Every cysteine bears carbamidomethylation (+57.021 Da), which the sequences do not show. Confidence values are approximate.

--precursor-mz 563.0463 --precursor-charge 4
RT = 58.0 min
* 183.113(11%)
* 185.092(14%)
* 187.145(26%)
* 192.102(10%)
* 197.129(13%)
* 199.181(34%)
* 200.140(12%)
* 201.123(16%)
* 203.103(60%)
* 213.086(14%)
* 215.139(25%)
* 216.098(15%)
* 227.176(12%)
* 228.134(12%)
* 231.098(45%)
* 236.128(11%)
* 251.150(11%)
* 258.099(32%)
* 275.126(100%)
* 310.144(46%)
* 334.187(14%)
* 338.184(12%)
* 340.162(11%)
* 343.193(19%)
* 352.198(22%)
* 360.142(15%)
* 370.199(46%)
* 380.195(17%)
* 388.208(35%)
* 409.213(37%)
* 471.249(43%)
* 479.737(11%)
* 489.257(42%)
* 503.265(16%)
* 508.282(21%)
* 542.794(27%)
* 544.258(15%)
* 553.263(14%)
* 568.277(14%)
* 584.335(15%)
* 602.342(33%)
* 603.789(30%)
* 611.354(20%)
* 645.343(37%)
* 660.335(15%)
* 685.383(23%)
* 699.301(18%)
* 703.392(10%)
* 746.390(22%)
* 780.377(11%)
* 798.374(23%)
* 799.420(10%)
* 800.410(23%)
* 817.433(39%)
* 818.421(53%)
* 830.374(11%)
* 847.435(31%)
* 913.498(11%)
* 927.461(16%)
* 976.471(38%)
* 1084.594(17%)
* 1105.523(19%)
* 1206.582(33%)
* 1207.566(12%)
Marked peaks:
* 185.092 = internal TT-H2O
* 187.145 = internal IT-CO
* 197.129 = internal IT-H2O
* 199.181 = internal LI-CO
* 200.140 = internal NL-CO
* 203.103 = internal TT
* 213.086 = internal TE-H2O
* 215.139 = internal IT
* 216.098 = internal TN
* 227.176 = internal LI
* 228.134 = internal NL
* 231.098 = internal TE
* 236.128 = b4-H2O++
* 251.150 = internal HI
* 275.126 = b2
* 310.144 = y2
* 338.184 = internal THV
* 340.162 = internal TTH
* 343.193 = b6-H2O++
* 352.198 = b6++
* 360.142 = internal TEE
* 370.199 = b3-H2O
* 388.208 = b3
* 409.213 = y3
* 471.249 = b4-H2O
* 479.737 = y8-H2O++
* 489.257 = b4
* 508.282 = y4
* 544.258 = y9-H2O++
* 553.263 = y9++
* 584.335 = b5-H2O
* 602.342 = b5
* 603.789 = y10++
* 645.343 = y5
* 660.335 = y11++
* 685.383 = b6-H2O
* 703.392 = b6
* 746.390 = y6
* 799.420 = b7-H2O
* 800.410 = b7-NH3
* 817.433 = b7
* 847.435 = y7
* 913.498 = b8-NH3
* 976.471 = y8
* 1105.523 = y9
* 1206.582 = y10
Best candidate: HHITLTNLITEETTHVVM[Dioxidation]K
Chance of being right: 90%
Mods: dioxidation on M18
Mass error: +1.7 ppm
Matched intensity: 78%
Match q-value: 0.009
Protein: Breast cancer type 1 susceptibility protein (BRCA1, P38398)
Organism: Homo sapiens
Residues whose order the peaks leave open: M18-K19

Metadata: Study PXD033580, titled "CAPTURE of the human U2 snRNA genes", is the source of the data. The specimen is from Homo sapiens. Recorded for this sample: strain: HEK293 stably expressing dCas9BAP and BirA; material: crosslinked chromatin; treatment: no guide (dCas9 alone); extract: streptavidin pull-down of biotinylated dCas9 (CAPTURE). enzyme=trypsin. Fragmentation by HCD; spectra measured on Q Exactive.